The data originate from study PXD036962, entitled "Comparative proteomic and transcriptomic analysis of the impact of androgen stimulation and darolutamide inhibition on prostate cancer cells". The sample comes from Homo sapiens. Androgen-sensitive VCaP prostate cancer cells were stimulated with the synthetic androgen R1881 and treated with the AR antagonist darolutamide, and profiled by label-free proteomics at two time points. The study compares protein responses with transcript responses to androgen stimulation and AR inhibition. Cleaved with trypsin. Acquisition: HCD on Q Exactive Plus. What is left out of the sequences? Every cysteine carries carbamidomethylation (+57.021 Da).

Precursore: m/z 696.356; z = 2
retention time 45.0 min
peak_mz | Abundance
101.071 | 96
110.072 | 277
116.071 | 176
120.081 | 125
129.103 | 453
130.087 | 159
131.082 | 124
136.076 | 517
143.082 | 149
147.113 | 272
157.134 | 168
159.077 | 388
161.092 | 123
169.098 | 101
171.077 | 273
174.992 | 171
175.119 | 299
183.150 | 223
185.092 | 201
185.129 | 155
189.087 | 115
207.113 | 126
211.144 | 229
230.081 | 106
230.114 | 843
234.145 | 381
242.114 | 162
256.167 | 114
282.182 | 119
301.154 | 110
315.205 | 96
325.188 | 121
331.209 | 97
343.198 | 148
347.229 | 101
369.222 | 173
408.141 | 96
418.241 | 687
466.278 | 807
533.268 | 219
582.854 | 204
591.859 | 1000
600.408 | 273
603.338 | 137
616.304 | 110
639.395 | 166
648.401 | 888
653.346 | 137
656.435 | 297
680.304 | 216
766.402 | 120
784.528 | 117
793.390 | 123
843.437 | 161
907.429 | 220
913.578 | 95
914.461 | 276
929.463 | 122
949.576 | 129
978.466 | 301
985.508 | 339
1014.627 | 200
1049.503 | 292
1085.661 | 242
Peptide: SAALAANLM[Oxidation]N[Deamidated]SGVR
Match probability: 0.99
Mods: oxidation on M9 and deamidation on N10; Formula: C56H98N18O21S; Calculated mass: 1390.6875 Da; Explained intensity: 32%; Cleavages seen: 11 of 13; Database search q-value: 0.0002; Observed mass: 1390.697 Da
Ion assignments:
a2 131.082
b2 159.077
y1 175.119
b3 230.114
AAL internal 256.167
a4 315.205
b4-H2O 325.188
y3 331.209
b4 343.198
y4 418.241
y5 533.268
y6-CH4SO 616.304
y6 680.304
y7 793.390
y8-CH4SO 843.437
y8 907.429
y9 978.466
y10-CH4SO 985.508
y10 1049.503